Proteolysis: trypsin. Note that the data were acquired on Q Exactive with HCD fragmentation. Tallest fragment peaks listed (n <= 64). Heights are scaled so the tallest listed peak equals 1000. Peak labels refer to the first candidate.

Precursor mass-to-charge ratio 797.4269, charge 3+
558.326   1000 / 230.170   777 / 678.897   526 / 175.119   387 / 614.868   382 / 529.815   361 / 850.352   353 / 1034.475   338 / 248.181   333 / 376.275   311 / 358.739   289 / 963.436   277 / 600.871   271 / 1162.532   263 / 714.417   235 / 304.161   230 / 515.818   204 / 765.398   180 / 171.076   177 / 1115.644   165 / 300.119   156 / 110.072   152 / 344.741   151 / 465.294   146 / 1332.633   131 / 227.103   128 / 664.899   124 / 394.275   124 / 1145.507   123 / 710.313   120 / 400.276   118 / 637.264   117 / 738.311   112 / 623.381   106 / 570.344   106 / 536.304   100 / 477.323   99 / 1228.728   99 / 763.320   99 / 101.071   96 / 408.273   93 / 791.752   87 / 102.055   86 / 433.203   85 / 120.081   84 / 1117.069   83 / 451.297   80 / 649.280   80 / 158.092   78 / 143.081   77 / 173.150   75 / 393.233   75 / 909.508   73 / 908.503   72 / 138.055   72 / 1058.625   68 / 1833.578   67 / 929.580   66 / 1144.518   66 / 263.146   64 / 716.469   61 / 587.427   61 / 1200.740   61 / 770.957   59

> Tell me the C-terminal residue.
Arginine, written R.

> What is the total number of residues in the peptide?
The peptide is 17 residues long.

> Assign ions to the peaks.
175.12 y1; 304.16 y2; 433.20 y3; 649.28 y5; 763.32 y6; 850.35 y7; 963.44 y8; 1034.48 y9; 1162.53 y10; 1332.63 y12; 587.43 b1; 716.47 b2; 358.74 b2^2+; 408.27 b3^2+; 929.58 b4; 465.29 b4^2+; 1058.63 b5; 529.82 b5^2+; 1115.64 b6; 558.33 b6^2+; 1228.73 b7; 614.87 b7^2+; 678.90 b8^2+; 714.42 b9^2+; 770.96 b10^2+; 158.09 y1-NH3; 1144.52 y10-H2O; 1145.51 y10-NH3; 1200.74 a7; 791.75 prec-NH3^3+; 101.07 Imm-Q; 102.06 Imm-E; 230.17 tag ion

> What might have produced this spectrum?
[TMT6plex]-K[TMT6plex]EVNEGIQALSNSEEER (very strong)